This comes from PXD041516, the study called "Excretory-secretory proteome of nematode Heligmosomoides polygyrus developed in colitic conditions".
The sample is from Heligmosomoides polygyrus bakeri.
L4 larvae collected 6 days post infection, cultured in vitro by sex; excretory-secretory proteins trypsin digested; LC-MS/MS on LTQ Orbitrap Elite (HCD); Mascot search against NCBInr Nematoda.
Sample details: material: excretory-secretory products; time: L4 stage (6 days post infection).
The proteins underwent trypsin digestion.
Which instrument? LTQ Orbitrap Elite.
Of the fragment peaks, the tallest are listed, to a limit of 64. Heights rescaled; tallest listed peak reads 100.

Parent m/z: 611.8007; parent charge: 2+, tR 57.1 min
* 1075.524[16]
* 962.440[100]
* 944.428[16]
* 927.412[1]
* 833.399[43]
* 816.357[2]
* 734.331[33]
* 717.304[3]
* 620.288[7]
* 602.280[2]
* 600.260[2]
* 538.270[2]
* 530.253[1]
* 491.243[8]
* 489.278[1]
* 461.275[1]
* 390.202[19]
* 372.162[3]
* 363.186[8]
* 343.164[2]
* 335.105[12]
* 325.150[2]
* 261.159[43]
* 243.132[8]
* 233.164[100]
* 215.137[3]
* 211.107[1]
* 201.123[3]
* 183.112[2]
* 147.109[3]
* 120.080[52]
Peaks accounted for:
- y3 +TDK, 363.186
- y4 +Q, 491.243
- y5 +E, 620.288
- y6 +N, 734.331
- y7 +V, 833.399
- y8 +E, 962.440
- y9 +L, 1075.524
- y9^2, 538.270
- b2 +FL, 261.159
- b3 +E, 390.202
- y5-H2O, 602.280
- y6-NH3, 717.304
- b8-NH3, 944.428
- a2, 233.164
- int LE-CO, 215.137
- int LE, 243.132
- immonium F, 120.080
Putative peptide: FLEVNEQTDK
Estimated confidence: high, 99%
Modified residues: none; Molecular formula: C53H83N13O20; Calculated mass: 1221.5877 Da; Error: -0.7 ppm; Intensity explained: 93%; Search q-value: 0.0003; Protein match: Sushi domain-containing protein (HPBE_LOCUS4313, A0A183FDI6); Protein positions: 55-64; Stretches of unproven order: T8-K10